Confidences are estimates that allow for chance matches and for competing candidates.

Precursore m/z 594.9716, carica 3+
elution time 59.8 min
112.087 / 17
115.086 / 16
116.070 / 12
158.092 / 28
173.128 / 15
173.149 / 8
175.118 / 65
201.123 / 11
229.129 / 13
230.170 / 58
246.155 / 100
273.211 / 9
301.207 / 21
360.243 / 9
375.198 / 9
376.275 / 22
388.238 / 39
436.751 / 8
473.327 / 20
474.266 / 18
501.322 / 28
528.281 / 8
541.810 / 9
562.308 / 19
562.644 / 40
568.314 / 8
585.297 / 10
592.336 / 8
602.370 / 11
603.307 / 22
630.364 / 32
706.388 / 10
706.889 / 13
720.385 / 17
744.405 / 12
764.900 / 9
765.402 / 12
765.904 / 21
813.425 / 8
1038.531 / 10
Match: [+229.1629]-ASLENS[+79.9663]LREVEAR (0.99)
PTMs: a TMT 6/10/11-plex tag on the N-terminus and phosphorylation on S6
Mass error: +3.0 ppm
Share of listed intensity explained: 76%
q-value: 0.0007
Measured neutral mass: 1781.893 Da
Annotated peaks:
175.118,y1 +R
246.155,y2 +A
375.198,y3 +E
474.266,y4 +V
603.307,y5 +E
436.751,y7^2+ +LR
301.207,b1 +[+229.1629]-A
388.238,b2 +S
501.322,b3 +L
630.364,b4 +E
744.405,b5 +N
158.092,y1-17
229.129,y2-17
585.297,y5-18
528.281,y9-98^2+
813.425,b6-98
541.810,b8-98^2+
720.385,b11-98^2+
273.211,a1
360.243,a2
473.327,a3
602.370,a4
562.308,p-98^3+
173.128,int(SL-28)
201.123,int(SL)
112.087,imm. R-17
230.170,intact tag

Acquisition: The sample derives from Homo sapiens. Recorded for this sample: strain: HuCCT1; material: biliary tract cancer cells; extract: IMAC phosphopeptide enrichment. Peptides were generated by digestion with trypsin. Instrument | Q Exactive.